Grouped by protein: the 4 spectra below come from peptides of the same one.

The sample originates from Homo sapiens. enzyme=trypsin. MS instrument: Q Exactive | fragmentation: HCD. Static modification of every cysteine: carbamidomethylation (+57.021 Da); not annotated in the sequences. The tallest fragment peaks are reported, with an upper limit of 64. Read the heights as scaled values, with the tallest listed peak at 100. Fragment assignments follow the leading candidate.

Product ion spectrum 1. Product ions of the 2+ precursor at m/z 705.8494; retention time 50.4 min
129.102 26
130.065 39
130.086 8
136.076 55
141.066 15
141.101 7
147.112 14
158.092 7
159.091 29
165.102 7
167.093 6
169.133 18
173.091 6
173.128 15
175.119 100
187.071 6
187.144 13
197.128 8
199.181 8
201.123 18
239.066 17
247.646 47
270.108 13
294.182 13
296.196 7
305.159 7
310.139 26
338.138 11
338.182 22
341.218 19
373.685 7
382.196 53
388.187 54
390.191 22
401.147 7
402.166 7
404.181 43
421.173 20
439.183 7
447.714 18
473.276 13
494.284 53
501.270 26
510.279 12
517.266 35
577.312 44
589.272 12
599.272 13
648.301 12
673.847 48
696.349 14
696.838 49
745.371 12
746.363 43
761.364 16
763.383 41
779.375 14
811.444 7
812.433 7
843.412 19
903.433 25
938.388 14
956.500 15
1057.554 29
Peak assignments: 136.076 is Imm-Y, 158.092 is y1-NH3, 175.119 is y1, 270.108 is internal PGD, 373.685 is y6-NH3 2+, 382.196 is y6 2+, 388.187 is b3, 473.276 is a4, 494.284 is y3, 501.270 is b4, 589.272 is internal PGDYR, 648.301 is b5, 673.847 is precursor-CH4SO 2+, 696.838 is precursor-H2O 2+, 746.363 is y6-NH3, 763.383 is y6
Putative peptide: (pyro)-QYLLM(ox)PGDYRR
Probability: 95%

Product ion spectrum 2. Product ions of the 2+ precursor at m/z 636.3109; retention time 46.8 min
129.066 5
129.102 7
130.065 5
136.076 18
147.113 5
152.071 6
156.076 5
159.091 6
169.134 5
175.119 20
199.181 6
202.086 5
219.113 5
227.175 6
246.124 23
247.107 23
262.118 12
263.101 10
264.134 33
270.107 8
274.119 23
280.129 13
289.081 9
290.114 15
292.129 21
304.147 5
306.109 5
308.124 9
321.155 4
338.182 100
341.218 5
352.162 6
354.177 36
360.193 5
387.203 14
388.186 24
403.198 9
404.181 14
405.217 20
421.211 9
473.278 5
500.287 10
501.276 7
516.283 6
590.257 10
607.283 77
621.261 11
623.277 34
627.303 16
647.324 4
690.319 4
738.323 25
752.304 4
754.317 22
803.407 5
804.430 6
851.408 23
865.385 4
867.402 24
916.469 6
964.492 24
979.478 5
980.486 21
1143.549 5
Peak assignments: 136.076 is Imm-Y, 175.119 is y1, 199.181 is internal LL-CO, 227.175 is internal LL, 264.134 is a2, 270.107 is internal PGD, 274.119 is b2-H2O, 292.129 is b2, 304.147 is y5 2+, 321.155 is y2-NH3, 338.182 is y2, 387.203 is b3-H2O, 388.186 is b3-NH3, 405.217 is b3, 500.287 is b4-H2O, 501.276 is b4-NH3, 590.257 is y5-NH3, 607.283 is y5, 627.303 is precursor-H2O 2+, 647.324 is b5-H2O, 690.319 is y6-CH4SO, 754.317 is y6, 803.407 is y7-CH4SO, 867.402 is y7, 980.486 is y8, 1143.549 is y9
Putative peptide: QYLLM(ox)PGDYR
Probability: 99%

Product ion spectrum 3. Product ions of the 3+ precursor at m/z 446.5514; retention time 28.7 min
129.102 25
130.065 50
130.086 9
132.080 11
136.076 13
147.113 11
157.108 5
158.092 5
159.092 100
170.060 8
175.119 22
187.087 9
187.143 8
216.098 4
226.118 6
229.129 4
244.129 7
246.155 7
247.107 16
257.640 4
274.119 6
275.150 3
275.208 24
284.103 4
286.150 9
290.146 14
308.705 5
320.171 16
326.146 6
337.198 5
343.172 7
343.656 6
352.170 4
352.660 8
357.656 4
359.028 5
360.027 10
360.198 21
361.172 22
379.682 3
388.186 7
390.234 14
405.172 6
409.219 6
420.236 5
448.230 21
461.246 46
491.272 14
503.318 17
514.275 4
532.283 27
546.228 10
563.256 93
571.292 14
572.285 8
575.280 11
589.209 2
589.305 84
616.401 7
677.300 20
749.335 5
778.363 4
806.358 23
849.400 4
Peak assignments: 136.076 is Imm-Y, 157.108 is y1-H2O, 158.092 is y1-NH3, 159.092 is Imm-W, 175.119 is y1, 216.098 is internal TN, 229.129 is y2-NH3, 246.155 is y2, 257.640 is y5-H2O 2+, 286.150 is y6-H2O 2+, 320.171 is b2, 343.172 is y3-NH3, 360.198 is y3, 379.682 is y7-NH3 2+, 420.236 is a3, 448.230 is b3, 461.246 is y4, 514.275 is y5-H2O, 532.283 is y5, 546.228 is b4-NH3, 563.256 is b4, 571.292 is y6-H2O, 589.305 is y6, 749.335 is b5, 778.363 is a6, 806.358 is b6
Putative peptide: RYQDWGATNAR
Probability: 99%

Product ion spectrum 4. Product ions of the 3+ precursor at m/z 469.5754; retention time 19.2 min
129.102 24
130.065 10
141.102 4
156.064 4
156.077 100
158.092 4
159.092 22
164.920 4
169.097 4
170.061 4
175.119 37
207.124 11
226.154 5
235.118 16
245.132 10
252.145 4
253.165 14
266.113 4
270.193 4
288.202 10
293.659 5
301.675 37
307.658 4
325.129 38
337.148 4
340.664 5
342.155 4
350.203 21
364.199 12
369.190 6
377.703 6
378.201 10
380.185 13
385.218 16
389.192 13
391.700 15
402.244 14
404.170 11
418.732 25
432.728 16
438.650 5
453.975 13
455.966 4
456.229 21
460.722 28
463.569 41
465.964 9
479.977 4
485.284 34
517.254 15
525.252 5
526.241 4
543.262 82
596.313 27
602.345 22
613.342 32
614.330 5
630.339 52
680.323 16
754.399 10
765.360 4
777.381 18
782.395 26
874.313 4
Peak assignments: 158.092 is y1-NH3, 175.119 is y1, 340.664 is y6 2+, 364.199 is b6 2+, 380.185 is y7-H2O 2+, 389.192 is y7 2+, 404.170 is b3, 432.728 is b7 2+, 456.229 is y4, 463.569 is precursor-H2O 3+, 517.254 is b4, 525.252 is y5-H2O, 526.241 is y5-NH3, 543.262 is y5, 602.345 is a5, 630.339 is b5, 680.323 is y6
Putative peptide: SCRLIPHSGSHR
Probability: 99%

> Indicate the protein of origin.
Gamma-crystallin D (CRYGD, P07320).

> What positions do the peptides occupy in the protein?
SCRLIPHSGSHR (78-89), QYLLMPGDYR (143-152), QYLLMPGDYRR (143-153), RYQDWGATNAR (153-163).

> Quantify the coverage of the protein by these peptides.
33 of 174 residues; coverage 19%.